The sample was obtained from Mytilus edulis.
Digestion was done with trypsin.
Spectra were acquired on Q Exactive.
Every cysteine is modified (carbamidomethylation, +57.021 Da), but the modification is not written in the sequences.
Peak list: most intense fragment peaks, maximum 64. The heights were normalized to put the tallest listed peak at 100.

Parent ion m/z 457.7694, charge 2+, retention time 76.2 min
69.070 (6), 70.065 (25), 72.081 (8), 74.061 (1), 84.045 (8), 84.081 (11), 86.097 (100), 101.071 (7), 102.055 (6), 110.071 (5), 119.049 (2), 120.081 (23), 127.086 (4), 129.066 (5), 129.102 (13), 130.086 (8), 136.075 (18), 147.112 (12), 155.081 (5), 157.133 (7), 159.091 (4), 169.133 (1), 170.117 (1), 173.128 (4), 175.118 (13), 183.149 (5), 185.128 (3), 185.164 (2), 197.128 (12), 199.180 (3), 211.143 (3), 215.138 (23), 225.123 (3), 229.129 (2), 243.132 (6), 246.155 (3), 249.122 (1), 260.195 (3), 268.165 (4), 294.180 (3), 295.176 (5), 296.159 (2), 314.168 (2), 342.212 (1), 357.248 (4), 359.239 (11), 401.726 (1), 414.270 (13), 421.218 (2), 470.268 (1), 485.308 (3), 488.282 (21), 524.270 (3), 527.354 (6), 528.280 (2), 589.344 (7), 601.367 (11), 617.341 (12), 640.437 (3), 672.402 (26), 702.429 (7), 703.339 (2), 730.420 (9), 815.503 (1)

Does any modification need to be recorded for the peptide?
Nope.

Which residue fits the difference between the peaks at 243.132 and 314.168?
The residue mass of alanine (A) is 71.037, which matches the gap of 71.036.

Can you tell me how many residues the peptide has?
It has 8 residues.

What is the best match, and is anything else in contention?
1. EIALELAR (99%)

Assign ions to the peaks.
y1: 175.118
y2: 246.155
y3: 359.239
y4: 488.282
y5: 601.367
y6: 672.402
b2: 243.132
b3: 314.168
y2-NH3: 229.129
y3-NH3: 342.212
y4-H2O: 470.268
b2-H2O: 225.123
b3-H2O: 296.159
a1: 102.055
a2: 215.138
internal IA-CO: 157.133
internal IA: 185.128
imm. E-H2O: 84.045
imm. L/I: 86.097
Probably mixed in: YTRPVIILGPLK (3+, m/z 457.29): y1 147.112, y2 260.195, y3 357.248, y4 414.270, b3 421.218, y5 527.354, b5 617.341, y6 640.437, b6 730.420